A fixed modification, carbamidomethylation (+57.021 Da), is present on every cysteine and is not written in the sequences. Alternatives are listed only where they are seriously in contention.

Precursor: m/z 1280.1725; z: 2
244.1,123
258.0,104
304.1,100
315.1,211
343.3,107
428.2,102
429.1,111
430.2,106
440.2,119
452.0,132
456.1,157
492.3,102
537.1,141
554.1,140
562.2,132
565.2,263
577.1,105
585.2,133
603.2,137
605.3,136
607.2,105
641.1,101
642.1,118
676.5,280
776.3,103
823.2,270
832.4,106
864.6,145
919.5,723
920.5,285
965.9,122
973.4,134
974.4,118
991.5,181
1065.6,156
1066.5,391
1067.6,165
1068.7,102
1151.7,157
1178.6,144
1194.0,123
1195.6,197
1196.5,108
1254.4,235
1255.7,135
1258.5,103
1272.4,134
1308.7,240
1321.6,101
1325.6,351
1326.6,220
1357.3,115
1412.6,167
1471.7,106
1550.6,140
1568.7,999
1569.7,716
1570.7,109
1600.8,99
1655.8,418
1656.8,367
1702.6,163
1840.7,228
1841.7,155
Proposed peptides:
1. VSALNSFGQSPYLEFPGTVHLAPK | 0.99
PTMs: none
Formula: C119H179N29O34
Calculated monoisotopic mass: 2558.3169 Da
Cleavages seen: 14 of 23
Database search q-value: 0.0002
Organism: Homo sapiens
Observed mass: 2558.330 Da
Identified fragments:
244.1,123 (y2)
258.0,104 (b3)
304.1,100 (unassigned)
315.1,211 (y3)
343.3,107 (unassigned)
428.2,102 (y4)
429.1,111 (unassigned)
430.2,106 (unassigned)
440.2,119 (unassigned)
452.0,132 (unassigned)
456.1,157 (unassigned)
492.3,102 (unassigned)
537.1,141 (unassigned)
554.1,140 (b6-H2O)
562.2,132 (unassigned)
565.2,263 (y5)
577.1,105 (unassigned)
585.2,133 (unassigned)
603.2,137 (unassigned)
605.3,136 (unassigned)
607.2,105 (unassigned)
641.1,101 (unassigned)
642.1,118 (unassigned)
676.5,280 (unassigned)
776.3,103 (b8)
823.2,270 (unassigned)
832.4,106 (unassigned)
864.6,145 (unassigned)
919.5,723 (y9)
920.5,285 (y9+i)
965.9,122 (unassigned)
973.4,134 (b10-H2O)
974.4,118 (unassigned)
991.5,181 (b10)
1065.6,156 (unassigned)
1066.5,391 (y10)
1067.6,165 (y10+i)
1068.7,102 (unassigned)
1151.7,157 (y21²⁺)
1178.6,144 (y11-NH3)
1194.0,123 (unassigned)
1195.6,197 (y11)
1196.5,108 (y11+i)
1254.4,235 (unassigned)
1255.7,135 (unassigned)
1258.5,103 (unassigned)
1272.4,134 (unassigned)
1308.7,240 (y12)
1321.6,101 (unassigned)
1325.6,351 (unassigned)
1326.6,220 (unassigned)
1357.3,115 (unassigned)
1412.6,167 (unassigned)
1471.7,106 (y13)
1550.6,140 (unassigned)
1568.7,999 (y14)
1569.7,716 (y14+i)
1570.7,109 (unassigned)
1600.8,99 (unassigned)
1655.8,418 (y15)
1656.8,367 (y15+i)
1702.6,163 (unassigned)
1840.7,228 (y17)
1841.7,155 (y17+i)

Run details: Organism of origin: Homo sapiens. Protein digestion was performed with trypsin. These are HCD spectra acquired on Orbitrap Fusion Lumos. Expect fragment mass errors of up to 0.5 m/z.